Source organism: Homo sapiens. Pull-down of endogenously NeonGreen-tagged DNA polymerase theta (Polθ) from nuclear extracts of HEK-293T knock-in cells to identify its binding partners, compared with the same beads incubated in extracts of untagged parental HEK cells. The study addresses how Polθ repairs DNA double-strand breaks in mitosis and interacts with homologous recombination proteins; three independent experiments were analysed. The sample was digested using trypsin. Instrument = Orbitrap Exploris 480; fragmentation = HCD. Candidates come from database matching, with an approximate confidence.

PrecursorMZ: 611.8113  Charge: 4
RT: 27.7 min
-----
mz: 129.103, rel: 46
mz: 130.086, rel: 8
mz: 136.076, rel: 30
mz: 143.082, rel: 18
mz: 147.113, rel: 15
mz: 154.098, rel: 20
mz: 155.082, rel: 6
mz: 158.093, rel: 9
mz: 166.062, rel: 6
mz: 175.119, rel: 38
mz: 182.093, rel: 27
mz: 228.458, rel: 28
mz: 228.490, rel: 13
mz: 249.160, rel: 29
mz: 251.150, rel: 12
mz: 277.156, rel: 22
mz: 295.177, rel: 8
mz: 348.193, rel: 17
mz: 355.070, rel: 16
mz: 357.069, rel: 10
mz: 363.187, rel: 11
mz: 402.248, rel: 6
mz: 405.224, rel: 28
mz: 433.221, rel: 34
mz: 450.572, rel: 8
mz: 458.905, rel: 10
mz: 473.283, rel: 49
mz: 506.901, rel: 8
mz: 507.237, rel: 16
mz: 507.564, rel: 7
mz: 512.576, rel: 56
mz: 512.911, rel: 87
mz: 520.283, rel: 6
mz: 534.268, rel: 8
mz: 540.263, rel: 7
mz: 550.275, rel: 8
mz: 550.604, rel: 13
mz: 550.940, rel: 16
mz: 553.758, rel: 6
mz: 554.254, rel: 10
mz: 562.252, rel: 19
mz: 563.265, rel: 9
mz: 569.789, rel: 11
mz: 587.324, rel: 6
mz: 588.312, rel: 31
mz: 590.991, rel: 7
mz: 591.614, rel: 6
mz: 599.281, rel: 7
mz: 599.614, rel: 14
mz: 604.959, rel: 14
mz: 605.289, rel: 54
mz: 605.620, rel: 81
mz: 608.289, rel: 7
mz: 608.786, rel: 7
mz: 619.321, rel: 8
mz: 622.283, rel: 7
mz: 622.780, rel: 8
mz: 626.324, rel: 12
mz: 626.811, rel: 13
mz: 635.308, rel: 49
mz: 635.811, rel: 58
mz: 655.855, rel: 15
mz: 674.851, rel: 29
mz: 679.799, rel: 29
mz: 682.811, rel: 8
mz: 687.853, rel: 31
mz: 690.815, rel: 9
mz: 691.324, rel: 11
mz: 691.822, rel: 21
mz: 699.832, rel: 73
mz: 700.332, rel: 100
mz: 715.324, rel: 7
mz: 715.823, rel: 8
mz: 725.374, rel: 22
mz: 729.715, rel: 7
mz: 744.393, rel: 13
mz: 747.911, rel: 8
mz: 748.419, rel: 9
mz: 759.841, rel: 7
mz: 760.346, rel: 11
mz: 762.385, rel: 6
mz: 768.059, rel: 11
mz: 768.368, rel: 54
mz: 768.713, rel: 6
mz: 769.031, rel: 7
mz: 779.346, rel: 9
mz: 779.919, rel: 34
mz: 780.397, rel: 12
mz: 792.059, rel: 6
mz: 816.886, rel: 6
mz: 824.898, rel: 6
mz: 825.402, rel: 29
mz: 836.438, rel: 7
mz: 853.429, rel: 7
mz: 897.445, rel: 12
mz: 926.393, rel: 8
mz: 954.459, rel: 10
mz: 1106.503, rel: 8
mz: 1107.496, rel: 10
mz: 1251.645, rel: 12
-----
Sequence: AADGGERPLAASPPGTVKAEEHQR
Match confidence: good, 90%
Formula: C102H166N34O36
Matched intensity: 9%
Bonds covered: 6 of 23
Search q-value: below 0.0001
Fragment assignments:
143.082: b2
158.093: y1-NH3
175.119: y1
540.263: b12-NH3++
626.324: y11++
674.851: y12++
729.715: y21+++
768.059: y22+++
780.397: y15-H2O++
897.445: y7
1251.645: y11